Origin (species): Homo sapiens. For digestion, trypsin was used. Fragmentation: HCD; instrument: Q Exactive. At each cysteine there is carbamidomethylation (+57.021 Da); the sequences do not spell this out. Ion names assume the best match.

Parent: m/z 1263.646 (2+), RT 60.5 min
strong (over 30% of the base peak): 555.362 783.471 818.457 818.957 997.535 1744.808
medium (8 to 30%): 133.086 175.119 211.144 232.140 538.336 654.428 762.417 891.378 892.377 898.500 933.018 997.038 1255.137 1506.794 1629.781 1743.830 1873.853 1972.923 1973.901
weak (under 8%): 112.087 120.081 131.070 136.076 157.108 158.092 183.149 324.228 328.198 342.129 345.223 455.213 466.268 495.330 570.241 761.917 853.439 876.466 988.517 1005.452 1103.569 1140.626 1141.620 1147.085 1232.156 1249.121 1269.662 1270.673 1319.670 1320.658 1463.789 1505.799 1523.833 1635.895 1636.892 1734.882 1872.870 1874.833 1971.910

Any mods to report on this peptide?
No modifications to list.

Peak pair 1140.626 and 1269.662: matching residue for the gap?
The gap comes to 129.036. The residue that fits is glutamate (E), residue mass 129.043.

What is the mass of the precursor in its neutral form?
Take the m/z, subtract 1.00728, multiply what remains by 2, and you get 2525.277 Da.

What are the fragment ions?
112.087: imm. R-NH3
120.081: imm. F
157.108: y1-H2O
158.092: y1-NH3
175.119: y1
183.149: internal-LP-CO
211.144: internal-LP
232.140: y2
324.228: internal-PIL
328.198: y3-NH3
342.129: internal-PDE
345.223: y3
455.213: internal-PDEI
538.336: y5-NH3
555.362: y5
570.241: internal-PDEID
654.428: y6
761.917: y13(2+)
762.417: y13(2+) 13C
783.471: y7
818.457: y14(2+)
891.378: b8
892.377: b8 13C
898.500: y8
988.517: y17-NH3(2+)
997.038: y17(2+)
1140.626: y10
1255.137: precursor-NH3(2+)
1269.662: y11
1270.673: y11 13C
1505.799: y13-NH3
1506.794: y13-NH3 13C
1635.895: y14
1636.892: y14 13C
1743.830: b15
1872.870: b16
1971.910: b17

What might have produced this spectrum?
FSSPDEIDLPRELEDEVPILGR
Confidence: very strong

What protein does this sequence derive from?
Transport and Golgi organization protein 1 homolog (MIA3, Q5JRA6), residues 632 to 653.